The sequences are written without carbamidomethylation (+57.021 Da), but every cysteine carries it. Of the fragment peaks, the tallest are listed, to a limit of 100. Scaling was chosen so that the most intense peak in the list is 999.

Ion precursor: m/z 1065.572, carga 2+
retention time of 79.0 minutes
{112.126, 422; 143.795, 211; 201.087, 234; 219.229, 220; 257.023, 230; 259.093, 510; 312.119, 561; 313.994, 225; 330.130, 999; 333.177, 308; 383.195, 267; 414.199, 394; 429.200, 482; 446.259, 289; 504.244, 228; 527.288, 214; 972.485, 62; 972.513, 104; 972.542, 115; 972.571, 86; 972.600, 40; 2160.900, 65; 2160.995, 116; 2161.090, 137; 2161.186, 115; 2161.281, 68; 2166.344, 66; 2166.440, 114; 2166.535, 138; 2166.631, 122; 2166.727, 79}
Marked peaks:
- internal EA, 201.087
- b(2), 259.093
- b(3)-H2O, 312.119
- b(3), 330.130
- y(3), 333.177
- internal LNAD, 414.199
- b(4), 429.200
- y(4), 446.259
- internal LDFQ, 504.244
- y(9), 972.542
Proposed sequence: EEAVILDFQLLNADIIADK
Probability correct: 0.90
PTMs: none
Chemical formula: C96H156N22O32
Cleavages seen: 6 of 18
Protein: Flagellar filament outer layer protein (flaA, S6A3W7)
Residues: 22-40
Measured neutral mass: 2129.129 Da
Specificity: one end was not made by the enzyme

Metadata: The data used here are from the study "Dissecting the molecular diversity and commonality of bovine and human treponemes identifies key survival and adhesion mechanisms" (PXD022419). Cleavage enzyme: trypsin. Instrument: Q Exactive.